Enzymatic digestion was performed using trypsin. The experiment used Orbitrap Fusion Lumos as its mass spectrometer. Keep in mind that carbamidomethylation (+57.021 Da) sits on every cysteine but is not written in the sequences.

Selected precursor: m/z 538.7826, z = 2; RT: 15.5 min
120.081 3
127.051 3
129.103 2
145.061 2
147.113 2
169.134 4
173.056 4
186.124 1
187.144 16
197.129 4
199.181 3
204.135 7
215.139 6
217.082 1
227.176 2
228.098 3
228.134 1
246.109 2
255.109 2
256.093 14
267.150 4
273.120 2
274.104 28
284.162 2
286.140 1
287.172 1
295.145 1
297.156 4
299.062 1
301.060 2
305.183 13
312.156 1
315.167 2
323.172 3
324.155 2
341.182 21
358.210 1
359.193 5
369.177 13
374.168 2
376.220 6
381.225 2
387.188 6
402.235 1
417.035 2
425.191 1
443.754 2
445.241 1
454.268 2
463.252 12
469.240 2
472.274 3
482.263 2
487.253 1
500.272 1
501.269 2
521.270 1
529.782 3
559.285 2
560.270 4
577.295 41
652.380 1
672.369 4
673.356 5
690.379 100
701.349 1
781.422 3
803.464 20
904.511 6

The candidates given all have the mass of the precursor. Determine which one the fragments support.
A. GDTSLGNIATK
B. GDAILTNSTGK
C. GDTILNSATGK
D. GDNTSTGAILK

Option C. Per candidate, the matched b and y ions number 6 for A, 5 for B, 15 for C and 3 for D.

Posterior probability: 99%
Fragment annotation: {"147.113": "y1+", "204.135": "y2+", "305.183": "y3+", "376.220": "y4+", "463.252": "y5+", "577.295": "y6+", "690.379": "y7+", "803.464": "y8+", "402.235": "y8++", "904.511": "y9+", "173.056": "b2+", "274.104": "b3+", "387.188": "b4+", "500.272": "b5+", "701.349": "b7+", "129.103": "y1-H2O+", "186.124": "y2-H2O+", "287.172": "y3-H2O+", "358.210": "y4-H2O+", "359.193": "y4-NH3+", "445.241": "y5-H2O+", "559.285": "y6-H2O+", "560.270": "y6-NH3+", "672.369": "y7-H2O+", "673.356": "y7-NH3+", "443.754": "y9-H2O++", "501.269": "y10-H2O++", "256.093": "b3-H2O+", "369.177": "b4-H2O+", "482.263": "b5-H2O+", "145.061": "a2+", "246.109": "a3+", "472.274": "a5+", "529.782": "parent-H2O++", "187.144": "int(TI-CO)", "197.129": "int(TI-H2O)", "199.181": "int(IL-CO)", "215.139": "int(TI)", "217.082": "int(DT)", "227.176": "int(IL)", "228.134": "int(LN)", "255.109": "int(NSA-H2O)", "273.120": "int(NSA)", "297.156": "int(LNS-H2O)", "315.167": "int(LNS)", "374.168": "int(NSAT)"}